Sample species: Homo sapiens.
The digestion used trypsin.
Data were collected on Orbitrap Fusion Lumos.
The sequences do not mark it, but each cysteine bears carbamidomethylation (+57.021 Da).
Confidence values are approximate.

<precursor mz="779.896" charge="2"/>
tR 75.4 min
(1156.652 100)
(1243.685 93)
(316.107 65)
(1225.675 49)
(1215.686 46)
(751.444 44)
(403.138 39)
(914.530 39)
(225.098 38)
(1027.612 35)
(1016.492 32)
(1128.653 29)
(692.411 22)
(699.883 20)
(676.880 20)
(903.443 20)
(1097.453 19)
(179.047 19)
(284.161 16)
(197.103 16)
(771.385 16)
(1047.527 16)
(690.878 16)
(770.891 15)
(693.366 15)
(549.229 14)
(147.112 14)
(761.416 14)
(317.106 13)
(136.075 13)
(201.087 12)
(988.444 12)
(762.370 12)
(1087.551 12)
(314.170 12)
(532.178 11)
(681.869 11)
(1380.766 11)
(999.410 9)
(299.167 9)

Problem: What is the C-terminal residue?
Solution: Cysteine [C].

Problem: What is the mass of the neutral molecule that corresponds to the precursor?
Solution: 1557.777 Da, which is the difference m/z − 1.00728 multiplied by 2.

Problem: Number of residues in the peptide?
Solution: 13 residues long.

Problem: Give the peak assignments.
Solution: 179.047 (y(1) +C), 316.107 (y(2) +H), 403.138 (y(3) +S), 532.178 (y(4) +E), 988.444 (y(8)), 914.530 (b(8)), 1027.612 (b(9) +L), 1156.652 (b(10) +E), 1243.685 (b(11) +S), 690.878 (b(12)^2+ +H), 284.161 (b(3)-H2O), 1225.675 (b(11)-H2O), 681.869 (b(12)-H2O^2+), 1128.653 (a(10)), 1215.686 (a(11)), 770.891 (prec-H2O^2+), 771.385 (prec-NH3^2+), 197.103 (SH-CO internal), 225.098 (SH internal)

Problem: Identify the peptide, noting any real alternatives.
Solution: TSLLRLTELESHC (0.99)